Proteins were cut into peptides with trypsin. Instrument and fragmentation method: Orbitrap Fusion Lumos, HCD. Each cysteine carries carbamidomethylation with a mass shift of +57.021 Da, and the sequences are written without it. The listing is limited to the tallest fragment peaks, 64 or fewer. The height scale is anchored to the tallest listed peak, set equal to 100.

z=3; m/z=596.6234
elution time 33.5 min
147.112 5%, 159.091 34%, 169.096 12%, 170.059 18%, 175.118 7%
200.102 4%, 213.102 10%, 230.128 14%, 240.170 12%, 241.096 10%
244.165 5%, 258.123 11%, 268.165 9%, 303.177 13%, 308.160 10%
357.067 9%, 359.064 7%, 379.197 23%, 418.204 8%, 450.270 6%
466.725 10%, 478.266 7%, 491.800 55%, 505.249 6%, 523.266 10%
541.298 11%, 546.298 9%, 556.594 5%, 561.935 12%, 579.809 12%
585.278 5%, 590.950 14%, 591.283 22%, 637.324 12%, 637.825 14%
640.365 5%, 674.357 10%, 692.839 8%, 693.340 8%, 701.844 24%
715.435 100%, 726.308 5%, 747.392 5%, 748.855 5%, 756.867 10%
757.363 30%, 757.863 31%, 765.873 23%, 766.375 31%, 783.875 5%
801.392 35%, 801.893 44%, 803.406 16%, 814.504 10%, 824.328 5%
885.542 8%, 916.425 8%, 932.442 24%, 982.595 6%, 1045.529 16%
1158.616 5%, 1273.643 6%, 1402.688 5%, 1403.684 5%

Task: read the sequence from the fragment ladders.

Neutral precursor mass: 1786.848 Da, from m/z 596.6234 at charge 3+.

y ladder as read from the C-terminus, with water plus a proton (19.018) as the base:
y1 175.118: +156.100 = R
y 303.177: +128.059 = a gap consistent with Q, or A + G
y 418.204: +115.027 = D
y 546.298: +128.094 = K
y 674.357: +128.059 = Q
y 803.406: +129.049 = E
y 932.442: +129.036 = E
y 1045.529: +113.087 = L/I
y 1158.616: +113.087 = L/I
y 1273.643: +115.027 = D
y 1402.688: +129.045 = E
MH+ minus the last y ion: 385.17 = a gap of unknown composition

These singly charged ions give only part of the sequence: [gap 385.17]EDLLEEQKD[gap 128.059]R. Leu and Ile weigh the same, so both are written L.

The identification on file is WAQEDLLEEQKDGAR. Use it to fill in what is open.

385.17 Da is WAQ, whose residues add up to 385.175.
128.059 Da is GA, whose residues add up to 128.059.
Peptide mass: 1786.849 Da (calculated).

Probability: 0.99
Fragment assignments: 175.118 [y1], 303.177 [y3], 418.204 [y4], 546.298 [y5], 674.357 [y6], 803.406 [y7], 932.442 [y8], 466.725 [y8^2+], 1045.529 [y9], 523.266 [y9^2+], 1158.616 [y10], 579.809 [y10^2+], 1273.643 [y11], 637.324 [y11^2+], 1402.688 [y12], 701.844 [y12^2+], 765.873 [y13^2+], 801.392 [y14^2+], 258.123 [b2], 692.839 [y12-H2O^2+], 756.867 [y13-H2O^2+], 757.363 [y13-NH3^2+], 726.308 [b6-NH3], 230.128 [a2], 590.950 [precursor-NH3^3+], 200.102 [internal-AQ], 159.091 [W immonium], 591.283 [precursor-NH3^3+ M+1], 637.825 [y11^2+ M+1], 693.340 [y12-H2O^2+ M+1], 757.863 [y13-NH3^2+ M+1], 766.375 [y13^2+ M+1], 801.893 [y14^2+ M+1], 1403.684 [y12 M+1]